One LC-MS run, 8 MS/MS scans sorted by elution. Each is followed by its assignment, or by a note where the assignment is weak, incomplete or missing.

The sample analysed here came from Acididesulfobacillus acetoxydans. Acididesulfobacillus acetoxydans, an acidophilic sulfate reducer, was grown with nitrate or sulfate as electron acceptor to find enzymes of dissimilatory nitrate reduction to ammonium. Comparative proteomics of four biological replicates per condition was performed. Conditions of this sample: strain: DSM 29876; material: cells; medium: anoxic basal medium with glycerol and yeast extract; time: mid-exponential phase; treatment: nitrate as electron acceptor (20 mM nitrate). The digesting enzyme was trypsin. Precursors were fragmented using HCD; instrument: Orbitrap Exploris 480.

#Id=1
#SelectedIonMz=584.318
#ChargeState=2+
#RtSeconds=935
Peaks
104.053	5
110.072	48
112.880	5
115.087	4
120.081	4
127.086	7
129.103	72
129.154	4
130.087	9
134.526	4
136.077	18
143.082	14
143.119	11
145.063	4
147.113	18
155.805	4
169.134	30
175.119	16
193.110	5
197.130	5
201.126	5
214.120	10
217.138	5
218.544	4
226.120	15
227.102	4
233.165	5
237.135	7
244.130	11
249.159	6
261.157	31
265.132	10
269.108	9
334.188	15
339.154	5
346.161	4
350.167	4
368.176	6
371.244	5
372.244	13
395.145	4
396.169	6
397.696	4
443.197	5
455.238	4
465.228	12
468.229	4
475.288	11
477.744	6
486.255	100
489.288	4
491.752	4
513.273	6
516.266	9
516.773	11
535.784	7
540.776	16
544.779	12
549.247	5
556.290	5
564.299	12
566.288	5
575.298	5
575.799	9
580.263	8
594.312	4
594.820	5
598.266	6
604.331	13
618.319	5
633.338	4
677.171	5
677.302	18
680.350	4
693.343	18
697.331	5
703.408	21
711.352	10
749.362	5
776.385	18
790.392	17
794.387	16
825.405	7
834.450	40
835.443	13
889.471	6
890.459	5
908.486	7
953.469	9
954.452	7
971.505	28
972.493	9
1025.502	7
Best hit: PVHMVETINK
Chance of being right: 99%
Modifications: none | Elemental formula: C51H86N14O15S | Neutral mass: 1166.621 Da
Matched peaks: [(147.11, "y1"), (261.16, "y2"), (475.29, "y4"), (604.33, "y5"), (703.41, "y6"), (834.45, "y7"), (971.51, "y8"), (486.26, "y8(2+)"), (535.78, "y9(2+)"), (197.13, "b2"), (334.19, "b3"), (465.23, "b4"), (564.30, "b5"), (693.34, "b6"), (794.39, "b7"), (397.70, "b7(2+)"), (129.10, "y1-18"), (130.09, "y1-17"), (244.13, "y2-17"), (477.74, "y8-17(2+)"), (776.39, "b7-18"), (889.47, "b8-18"), (169.13, "a2"), (575.30, "parent-18(2+)"), (575.80, "parent-17(2+)"), (237.14, "int. VH"), (269.11, "int. HM"), (368.18, "int. VHM"), (104.05, "imm. M"), (110.07, "imm. H")]

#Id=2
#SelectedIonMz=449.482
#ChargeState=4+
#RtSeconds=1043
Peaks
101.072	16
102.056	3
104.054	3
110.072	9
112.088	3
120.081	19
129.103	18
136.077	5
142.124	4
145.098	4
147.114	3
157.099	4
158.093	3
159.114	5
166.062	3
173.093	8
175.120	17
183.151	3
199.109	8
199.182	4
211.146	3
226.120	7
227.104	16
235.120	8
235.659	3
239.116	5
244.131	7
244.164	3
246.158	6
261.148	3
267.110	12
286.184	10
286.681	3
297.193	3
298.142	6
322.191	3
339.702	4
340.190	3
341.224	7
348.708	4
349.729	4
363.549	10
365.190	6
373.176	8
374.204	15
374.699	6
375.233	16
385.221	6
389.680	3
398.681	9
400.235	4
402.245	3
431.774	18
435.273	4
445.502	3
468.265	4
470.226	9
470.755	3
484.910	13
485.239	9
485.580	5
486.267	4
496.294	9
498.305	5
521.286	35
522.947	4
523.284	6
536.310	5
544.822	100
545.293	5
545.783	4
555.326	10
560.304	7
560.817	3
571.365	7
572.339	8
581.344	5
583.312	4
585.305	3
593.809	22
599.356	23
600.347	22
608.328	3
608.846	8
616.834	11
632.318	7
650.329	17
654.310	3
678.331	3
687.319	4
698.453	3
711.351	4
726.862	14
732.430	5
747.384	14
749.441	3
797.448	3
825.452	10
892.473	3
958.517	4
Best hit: VGSVPHPM[Dioxidation]EEKHFIR
Chance of being right: 40%
Also possible: anything else (60%)
Neutral mass: 1793.899 Da
Matched peaks: [(175.12, "y1"), (435.27, "y3"), (572.34, "y4"), (958.52, "y7"), (678.33, "y10(2+)"), (726.86, "y11(2+)"), (484.91, "y11(3+)"), (157.10, "b2"), (244.13, "b3"), (158.09, "y1-17"), (470.76, "y7-18(2+)"), (226.12, "b3-18"), (129.10, "a2"), (102.06, "imm. E"), (104.05, "imm. M"), (110.07, "imm. H"), (112.09, "imm. R-17"), (120.08, "imm. F")]

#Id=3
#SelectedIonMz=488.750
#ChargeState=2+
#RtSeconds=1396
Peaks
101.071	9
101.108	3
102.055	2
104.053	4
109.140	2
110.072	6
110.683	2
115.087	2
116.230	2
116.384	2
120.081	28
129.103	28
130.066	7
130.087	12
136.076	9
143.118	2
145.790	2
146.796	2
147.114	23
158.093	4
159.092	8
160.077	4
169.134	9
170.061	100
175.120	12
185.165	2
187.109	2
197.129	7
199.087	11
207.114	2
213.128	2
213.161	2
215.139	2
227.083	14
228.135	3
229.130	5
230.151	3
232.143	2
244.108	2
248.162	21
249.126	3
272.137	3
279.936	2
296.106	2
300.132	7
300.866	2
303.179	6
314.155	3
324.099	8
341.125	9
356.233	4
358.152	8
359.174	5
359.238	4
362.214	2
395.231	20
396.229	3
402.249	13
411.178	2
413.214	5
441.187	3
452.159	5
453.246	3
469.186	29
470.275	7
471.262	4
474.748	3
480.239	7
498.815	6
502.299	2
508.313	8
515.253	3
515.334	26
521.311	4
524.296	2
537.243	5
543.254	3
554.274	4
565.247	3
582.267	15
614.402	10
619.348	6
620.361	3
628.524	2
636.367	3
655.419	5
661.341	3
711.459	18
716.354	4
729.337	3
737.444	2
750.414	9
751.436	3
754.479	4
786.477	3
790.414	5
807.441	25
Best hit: not identified
Neutral mass: 975.485 Da

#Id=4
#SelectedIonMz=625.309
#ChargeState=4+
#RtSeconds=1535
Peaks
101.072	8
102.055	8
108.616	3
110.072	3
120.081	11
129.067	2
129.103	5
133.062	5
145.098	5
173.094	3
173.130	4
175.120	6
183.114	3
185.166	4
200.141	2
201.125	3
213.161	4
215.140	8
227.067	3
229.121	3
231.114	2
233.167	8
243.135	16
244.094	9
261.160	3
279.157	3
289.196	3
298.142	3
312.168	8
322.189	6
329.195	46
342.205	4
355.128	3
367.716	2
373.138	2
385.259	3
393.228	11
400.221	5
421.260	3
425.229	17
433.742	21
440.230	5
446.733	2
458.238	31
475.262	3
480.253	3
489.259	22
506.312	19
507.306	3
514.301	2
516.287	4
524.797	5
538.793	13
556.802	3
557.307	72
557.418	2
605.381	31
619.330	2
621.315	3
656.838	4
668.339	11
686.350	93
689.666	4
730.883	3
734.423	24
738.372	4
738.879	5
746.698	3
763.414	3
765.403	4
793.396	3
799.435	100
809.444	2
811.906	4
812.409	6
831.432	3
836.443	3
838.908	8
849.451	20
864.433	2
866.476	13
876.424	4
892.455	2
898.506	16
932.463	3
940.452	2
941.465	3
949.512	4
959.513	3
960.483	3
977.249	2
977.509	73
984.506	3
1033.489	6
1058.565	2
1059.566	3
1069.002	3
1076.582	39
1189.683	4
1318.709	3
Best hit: IFTAGEQEFYAEKGFEHEPLR
Chance of being right: 90%
Modifications: none | Elemental formula: C115H164N28O35 | Neutral mass: 2497.207 Da
Matched peaks: [(175.12, "y1"), (385.26, "y3"), (514.30, "y4"), (984.51, "y8"), (556.80, "y9(2+)"), (621.32, "y10(2+)"), (656.84, "y11(2+)"), (738.37, "y12(2+)"), (811.91, "y13(2+)"), (940.45, "y15(2+)"), (1033.49, "y17(2+)"), (1069.00, "y18(2+)"), (746.70, "y19(3+)"), (261.16, "b2"), (876.42, "b8"), (233.17, "a2"), (101.07, "imm. Q"), (102.06, "imm. E"), (110.07, "imm. H"), (120.08, "imm. F"), (738.88, "y12(2+) isotope"), (812.41, "y13(2+) isotope")]

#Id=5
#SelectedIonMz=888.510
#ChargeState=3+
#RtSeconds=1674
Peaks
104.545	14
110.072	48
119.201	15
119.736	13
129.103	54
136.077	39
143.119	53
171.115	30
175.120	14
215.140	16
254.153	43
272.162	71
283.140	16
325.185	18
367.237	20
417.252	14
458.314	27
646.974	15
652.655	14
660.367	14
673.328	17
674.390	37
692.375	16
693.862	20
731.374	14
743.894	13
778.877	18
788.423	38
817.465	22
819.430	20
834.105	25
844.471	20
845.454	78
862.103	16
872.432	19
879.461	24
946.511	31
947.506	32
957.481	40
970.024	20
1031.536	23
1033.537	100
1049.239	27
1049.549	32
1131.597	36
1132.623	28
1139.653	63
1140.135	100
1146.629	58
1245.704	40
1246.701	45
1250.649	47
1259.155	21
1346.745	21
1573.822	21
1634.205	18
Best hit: AVTLPLEHVDKITVLSTGGANTGLQK isolated at M+1
Chance of being right: 90%
Modifications: none | Elemental formula: C117H200N32O38 | Neutral mass: 2662.508 Da (M+1 peak)
Matched peaks: [(660.37, "y6"), (788.42, "y8"), (845.45, "y9"), (946.51, "y10"), (1033.54, "y11"), (1146.63, "y12"), (1245.70, "y13"), (1346.75, "y14"), (970.02, "y19(2+)"), (1139.65, "y22(2+)"), (1246.70, "y24(2+)"), (171.12, "b2"), (272.16, "b3"), (129.10, "y1-18"), (254.15, "b3-18"), (367.24, "b4-18"), (143.12, "a2"), (215.14, "int. TL"), (110.07, "imm. H"), (947.51, "y10 isotope")]

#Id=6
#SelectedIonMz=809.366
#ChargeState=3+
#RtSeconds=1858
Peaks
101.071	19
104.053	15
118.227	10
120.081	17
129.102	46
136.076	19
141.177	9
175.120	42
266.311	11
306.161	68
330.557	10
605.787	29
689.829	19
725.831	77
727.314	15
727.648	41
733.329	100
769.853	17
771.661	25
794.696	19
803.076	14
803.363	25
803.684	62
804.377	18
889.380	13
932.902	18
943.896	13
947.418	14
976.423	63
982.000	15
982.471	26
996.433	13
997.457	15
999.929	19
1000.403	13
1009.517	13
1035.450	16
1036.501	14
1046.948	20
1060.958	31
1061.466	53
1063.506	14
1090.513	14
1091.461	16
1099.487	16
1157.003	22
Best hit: LDQALLQTGPYPDSYYQEMR with a calcium ion in place of two protons (+37.947 Da) (unlocalised)
Chance of being right: 40%
Also possible: anything else (60%)
Neutral mass: 2425.076 Da
Matched peaks: [(175.12, "y1"), (306.16, "y2"), (889.38, "y6"), (976.42, "y7"), (999.93, "y16(2+)"), (1035.45, "y17(2+)"), (1099.49, "y18(2+)"), (733.33, "y18(3+)"), (1157.00, "y19(2+)"), (803.36, "parent-18(3+)"), (803.68, "parent-17(3+)"), (101.07, "imm. Q"), (104.05, "imm. M"), (136.08, "imm. Y")]

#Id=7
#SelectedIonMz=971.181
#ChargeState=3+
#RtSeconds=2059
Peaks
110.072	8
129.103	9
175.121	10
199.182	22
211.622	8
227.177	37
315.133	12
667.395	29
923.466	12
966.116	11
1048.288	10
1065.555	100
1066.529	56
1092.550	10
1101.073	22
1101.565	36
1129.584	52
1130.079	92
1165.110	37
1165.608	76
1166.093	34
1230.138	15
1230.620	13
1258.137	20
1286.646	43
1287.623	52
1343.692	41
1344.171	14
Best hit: LLLGGEAGAPDGYYVRPT[Dehydrated]IFGDVPPQAR
Chance of being right: 15%
Also possible: LLLGGEAGAPDGYYVRPTIFGD[Dehydrated]VPPQAR (10%); LLLGGEAGAPD[Dehydrated]GYYVRPTIFGDVPPQAR (10%); anything else (65%)
Same sequence; the site is what is uncertain.
Neutral mass: 2910.521 Da
Matched peaks, assuming the first: [(175.12, "y1"), (667.40, "y6"), (1101.07, "y20(2+)"), (1129.58, "y21(2+)"), (1165.11, "y22(2+)"), (1258.14, "y24(2+)"), (1286.65, "y25(2+)"), (227.18, "b2"), (1165.61, "y11-17"), (1092.55, "y20-17(2+)"), (199.18, "a2"), (315.13, "int. GGEA"), (1101.57, "y20(2+) isotope"), (1130.08, "y21(2+) isotope")]

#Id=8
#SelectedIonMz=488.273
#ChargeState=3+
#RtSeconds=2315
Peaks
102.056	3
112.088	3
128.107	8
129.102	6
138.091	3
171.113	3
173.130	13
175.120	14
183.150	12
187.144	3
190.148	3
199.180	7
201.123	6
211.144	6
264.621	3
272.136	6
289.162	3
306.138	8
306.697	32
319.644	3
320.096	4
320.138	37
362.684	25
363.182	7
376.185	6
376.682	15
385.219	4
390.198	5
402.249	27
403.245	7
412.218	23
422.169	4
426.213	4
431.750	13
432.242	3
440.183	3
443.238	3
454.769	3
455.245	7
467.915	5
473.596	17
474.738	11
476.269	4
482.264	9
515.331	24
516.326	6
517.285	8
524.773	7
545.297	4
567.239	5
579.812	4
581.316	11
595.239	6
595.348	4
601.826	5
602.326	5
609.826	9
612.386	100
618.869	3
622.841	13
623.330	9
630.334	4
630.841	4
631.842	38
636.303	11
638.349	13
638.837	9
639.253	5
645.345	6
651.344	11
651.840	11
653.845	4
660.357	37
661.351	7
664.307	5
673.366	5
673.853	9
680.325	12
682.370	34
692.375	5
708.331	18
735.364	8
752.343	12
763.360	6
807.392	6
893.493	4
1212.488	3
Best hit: VTTLGELVPILNR and a calcium ion in place of two protons (+37.947 Da), position not fixed by the fragments
Chance of being right: 90%
Neutral mass: 1461.797 Da
Matched peaks: [(175.12, "y1"), (289.16, "y2"), (402.25, "y3"), (515.33, "y4"), (612.39, "y5"), (306.70, "y5(2+)"), (524.77, "y9(2+)"), (581.32, "y10(2+)"), (631.84, "y11(2+)"), (682.37, "y12(2+)"), (455.25, "y12(3+)"), (201.12, "b2"), (752.34, "b7"), (272.14, "y2-17"), (385.22, "y3-17"), (595.35, "y5-17"), (622.84, "y11-18(2+)"), (623.33, "y11-17(2+)"), (673.37, "y12-18(2+)"), (673.85, "y12-17(2+)"), (173.13, "a2"), (482.26, "parent-18(3+)"), (171.11, "int. LG"), (183.15, "int. PI-28"), (211.14, "int. PI"), (112.09, "imm. R-17")]